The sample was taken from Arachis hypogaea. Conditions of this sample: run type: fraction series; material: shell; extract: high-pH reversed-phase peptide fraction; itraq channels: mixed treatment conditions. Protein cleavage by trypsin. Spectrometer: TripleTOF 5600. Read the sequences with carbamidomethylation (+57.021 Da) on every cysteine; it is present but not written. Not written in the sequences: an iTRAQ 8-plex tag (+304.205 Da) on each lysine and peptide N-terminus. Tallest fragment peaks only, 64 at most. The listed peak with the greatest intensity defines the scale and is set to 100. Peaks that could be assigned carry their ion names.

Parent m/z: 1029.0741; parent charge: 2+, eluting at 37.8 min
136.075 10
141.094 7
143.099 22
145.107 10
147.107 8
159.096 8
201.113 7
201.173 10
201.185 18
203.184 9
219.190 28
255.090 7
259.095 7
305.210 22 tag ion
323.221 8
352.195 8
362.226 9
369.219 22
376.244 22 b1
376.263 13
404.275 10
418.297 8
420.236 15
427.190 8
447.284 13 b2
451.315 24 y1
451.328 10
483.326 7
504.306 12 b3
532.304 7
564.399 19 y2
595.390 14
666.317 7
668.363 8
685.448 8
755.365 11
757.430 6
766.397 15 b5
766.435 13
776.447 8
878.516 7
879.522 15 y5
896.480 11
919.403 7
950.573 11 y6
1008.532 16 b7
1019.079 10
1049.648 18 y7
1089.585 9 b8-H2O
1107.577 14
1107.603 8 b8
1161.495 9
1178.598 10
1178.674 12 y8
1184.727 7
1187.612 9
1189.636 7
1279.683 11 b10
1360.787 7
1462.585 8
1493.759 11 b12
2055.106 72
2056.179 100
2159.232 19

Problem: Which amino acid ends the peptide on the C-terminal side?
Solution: K (lysine).

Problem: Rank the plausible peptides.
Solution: AAGFDLEVATVDLK - highly likely

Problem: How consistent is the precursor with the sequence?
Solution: The mass error is -16.0 ppm, as the calculated m/z is 1029.0906.

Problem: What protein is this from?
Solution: Glycine cleavage system P protein (Ahy_B06g085827, A0A444YVR3), residues 260 to 273.

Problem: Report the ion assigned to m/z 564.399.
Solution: m/z 564.399 corresponds to y2, i.e. the last 2 residues (LK), charge 1+.